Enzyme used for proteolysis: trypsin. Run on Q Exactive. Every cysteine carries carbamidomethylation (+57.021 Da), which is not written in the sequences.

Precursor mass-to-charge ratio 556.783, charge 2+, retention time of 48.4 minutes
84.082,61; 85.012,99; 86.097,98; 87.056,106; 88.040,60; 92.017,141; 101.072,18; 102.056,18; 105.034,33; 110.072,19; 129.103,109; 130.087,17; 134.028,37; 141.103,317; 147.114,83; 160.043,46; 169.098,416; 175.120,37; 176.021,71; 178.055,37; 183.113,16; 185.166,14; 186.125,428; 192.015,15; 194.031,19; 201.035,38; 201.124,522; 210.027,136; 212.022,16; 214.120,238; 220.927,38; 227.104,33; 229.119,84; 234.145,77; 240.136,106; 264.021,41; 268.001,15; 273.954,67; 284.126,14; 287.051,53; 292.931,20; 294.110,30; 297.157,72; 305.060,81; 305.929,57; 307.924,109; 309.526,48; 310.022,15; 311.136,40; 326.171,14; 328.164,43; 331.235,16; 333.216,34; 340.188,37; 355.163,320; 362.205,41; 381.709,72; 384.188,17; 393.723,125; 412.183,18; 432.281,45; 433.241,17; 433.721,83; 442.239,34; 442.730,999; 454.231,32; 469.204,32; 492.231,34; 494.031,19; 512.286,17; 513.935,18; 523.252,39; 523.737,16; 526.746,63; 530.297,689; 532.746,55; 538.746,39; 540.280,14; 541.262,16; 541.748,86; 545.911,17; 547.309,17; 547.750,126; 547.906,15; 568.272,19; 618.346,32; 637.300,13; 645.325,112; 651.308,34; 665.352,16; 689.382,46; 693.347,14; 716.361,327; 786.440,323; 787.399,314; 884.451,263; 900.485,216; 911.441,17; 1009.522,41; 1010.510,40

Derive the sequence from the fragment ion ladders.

At charge 2+, a precursor m/z of 556.783 gives a neutral mass of 1111.551 Da.

Here is the y series, read from the C-terminus and starting from water plus a proton (19.018):
y1 147.114: +128.096 = K
y2 234.145: +87.031 = S
y3 362.205: +128.060 = Q
y4 433.241: +71.036 = A
y5 530.297: +97.056 = P
y6 645.325: +115.028 = D
y7 716.361: +71.036 = A
y8 787.399: +71.038 = A
y9 884.451: +97.052 = P
Remaining mass between the last y ion and MH+: 228.11 = tentatively D + L/I, or E + V, or M + P, order unknown

b series | from N-terminus | start H+ (1.007):
b2 229.119: +228.112 = tentatively D + L/I, or E + V, or M + P, order unknown
b3 326.171: +97.052 = P

These singly charged ions give only part of the sequence: [gap 228.112]PAADPAQSK.

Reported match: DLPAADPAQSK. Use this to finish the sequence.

- DL: calculated 228.111, observed 228.112
The peptide's calculated mass is 1111.551 Da.

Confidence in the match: 99%
Labelled peaks:
147.114 y1
234.145 y2
362.205 y3
433.241 y4
530.297 y5
645.325 y6
716.361 y7
787.399 y8
884.451 y9
442.730 y9(2+)
229.119 b2
326.171 b3
129.103 y1-H2O
130.087 y1-NH3
512.286 y5-H2O
433.721 y9-H2O(2+)
88.040 a1
201.124 a2
141.103 int PA-CO
169.098 int PA
240.136 int PAA
284.126 int ADP
297.157 int PAQ
355.163 int PAAD
384.188 int PAQS
412.183 int DPAQ
523.252 int PAADPA
84.082 imm K-NH3
86.097 imm L/I
101.072 imm Q